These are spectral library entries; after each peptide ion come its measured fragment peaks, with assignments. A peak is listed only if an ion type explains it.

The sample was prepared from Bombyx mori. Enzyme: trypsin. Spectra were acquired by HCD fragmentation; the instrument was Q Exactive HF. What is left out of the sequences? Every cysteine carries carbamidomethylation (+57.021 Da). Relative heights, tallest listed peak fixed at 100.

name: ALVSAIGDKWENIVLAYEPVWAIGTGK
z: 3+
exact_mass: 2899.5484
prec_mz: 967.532
peak_list:
  129.103: 12  # y(1)-H2O
  136.076: 22  # imm(Y)
  157.134: 19  # a(2)
  159.092: 12  # imm(W)
  169.134: 7  # int(PV-CO)
  185.129: 24  # b(2)
  185.165: 6  # int(LV-CO)
  197.129: 6  # int(PV)
  204.135: 9  # y(2)
  207.113: 5  # int(AY-CO)
  213.160: 8  # int(LV)
  235.108: 5  # int(AY)
  284.198: 13  # b(3)
  293.114: 7  # int(YE)
  305.183: 5  # y(3)
  362.204: 27  # y(4)
  371.232: 5  # b(4)
  383.209: 6  # int(PVW)
  424.256: 9  # b(5)-H2O
  442.267: 12  # b(5)
  454.246: 16  # int(PVWA)
  464.767: 6  # y(9)^2
  475.288: 17  # y(5)
  477.235: 5  # int(LAYE)
  546.326: 17  # y(6)
  555.351: 11  # b(6)
  567.331: 5  # int(PVWAI)
  642.834: 39  # b(12)^2
  699.376: 46  # b(13)^2
  732.405: 21  # y(7)
  748.911: 38  # b(14)^2
  805.453: 24  # b(15)^2
  840.972: 27  # b(16)^2
  922.505: 5  # b(17)^2
  928.527: 100  # y(9)
  987.024: 5  # b(18)^2
  1039.559: 6  # y(10)-H2O
  1041.576: 7  # b(10)
  1057.570: 37  # y(10)
  1170.619: 14  # b(11)
  1220.634: 58  # y(11)
  1284.662: 43  # b(12)
  1291.671: 42  # y(12)
  1397.747: 19  # b(13)
  1404.756: 31  # y(13)
  1496.814: 14  # b(14)
  1503.823: 8  # y(14)
Posterior probability: 99%

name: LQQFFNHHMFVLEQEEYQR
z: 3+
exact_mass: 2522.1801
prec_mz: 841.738
peak_list:
  120.082: 51  # imm(F)
  136.076: 40  # imm(Y)
  175.120: 48  # y(1)
  214.156: 34  # a(2)
  225.125: 37  # b(2)-NH3
  242.151: 100  # b(2)
  303.179: 10  # y(2)
  370.210: 19  # b(3)
  466.243: 20  # y(3)
  595.286: 25  # y(4)
  724.328: 20  # y(5)
  852.389: 26  # y(6)
  981.433: 26  # y(7)
  1094.517: 23  # y(8)
Posterior probability: 99%

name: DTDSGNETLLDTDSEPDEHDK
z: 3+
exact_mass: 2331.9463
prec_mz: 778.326
peak_list:
  129.103: 100  # y(1)-H2O
  130.087: 25  # y(1)-NH3
  147.113: 33  # y(1)
  189.088: 74  # a(2)
  199.072: 46  # b(2)-H2O
  217.083: 58  # b(2)
  314.099: 27  # b(3)-H2O
  332.110: 17  # b(3)
  740.321: 72  # y(6)
  772.315: 25  # p-H2O^3
  772.652: 39  # p-NH3^3
  956.406: 21  # y(8)
  957.916: 25  # y(17)^2
  1001.431: 29  # y(18)^2
  1058.946: 57  # y(19)^2
  1071.419: 20  # y(9)
  1172.468: 25  # y(10)
  1287.499: 36  # y(11)
  1400.585: 26  # y(12)
Posterior probability: 99%